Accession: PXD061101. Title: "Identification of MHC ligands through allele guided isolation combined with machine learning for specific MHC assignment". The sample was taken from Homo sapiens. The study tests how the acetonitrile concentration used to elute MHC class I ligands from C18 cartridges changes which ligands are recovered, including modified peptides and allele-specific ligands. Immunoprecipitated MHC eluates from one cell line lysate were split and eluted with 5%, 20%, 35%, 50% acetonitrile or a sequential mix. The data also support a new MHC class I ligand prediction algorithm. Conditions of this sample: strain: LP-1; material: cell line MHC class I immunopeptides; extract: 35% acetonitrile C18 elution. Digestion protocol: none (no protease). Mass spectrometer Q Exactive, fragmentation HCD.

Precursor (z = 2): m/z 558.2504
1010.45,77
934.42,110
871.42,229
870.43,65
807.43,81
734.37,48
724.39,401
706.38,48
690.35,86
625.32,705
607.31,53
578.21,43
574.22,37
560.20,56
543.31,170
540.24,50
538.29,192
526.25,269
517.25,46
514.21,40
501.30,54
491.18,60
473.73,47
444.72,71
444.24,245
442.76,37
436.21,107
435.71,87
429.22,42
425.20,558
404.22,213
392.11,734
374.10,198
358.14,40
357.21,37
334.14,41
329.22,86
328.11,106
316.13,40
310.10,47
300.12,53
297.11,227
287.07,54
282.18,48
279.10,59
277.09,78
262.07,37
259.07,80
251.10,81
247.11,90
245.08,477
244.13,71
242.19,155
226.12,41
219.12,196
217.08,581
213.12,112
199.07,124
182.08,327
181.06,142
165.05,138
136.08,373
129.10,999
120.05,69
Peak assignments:
| m/z | ion |
|---|---|
| 182.08 | y_1 +Y |
| 297.11 | y_2 +D |
| 425.20 | y_3 +K |
| 538.29 | y_4 +L |
| 625.32 | y_5 +S |
| 724.39 | y_6 +V |
| 871.42 | y_7 +M(ox) |
| 436.21 | y_7++ |
| 245.08 | b_2 +DE |
| 392.11 | b_3 +M(ox) |
| 491.18 | b_4 +V |
| 578.21 | b_5 +S |
| 934.42 | b_8 +LKD |
| 279.10 | y_2-H2O |
| 607.31 | y_5-H2O |
| 706.38 | y_6-H2O |
| 807.43 | y_7-CH4SO |
| 404.22 | y_7-CH4SO++ |
| 328.11 | b_3-CH4SO |
| 374.10 | b_3-H2O |
| 514.21 | b_5-CH4SO |
| 560.20 | b_5-H2O |
| 217.08 | a_2 |
| 526.25 | precursor-CH4SO++ |
| 219.12 | internal-M(ox)V-CO |
| 242.19 | internal-LK |
| 244.13 | internal-KD |
| 247.11 | internal-M(ox)V |
| 259.07 | internal-EM(ox)-H2O |
| 277.09 | internal-EM(ox) |
| 316.13 | internal-M(ox)VS-H2O |
| 329.22 | internal-SLK |
| 334.14 | internal-M(ox)VS |
| 357.21 | internal-LKD |
| 444.24 | internal-SLKD |
| 136.08 | imm. Y |
Proposed peptides: {"DEM(ox)VSLKDY": "99%"}
Modifications: oxidation on M3 | Mass error: +0.9 ppm | Explained intensity: 72% | Bonds covered: 7 of 8 | Species: Homo sapiens | Order not fixed by the main ion series: D1-E2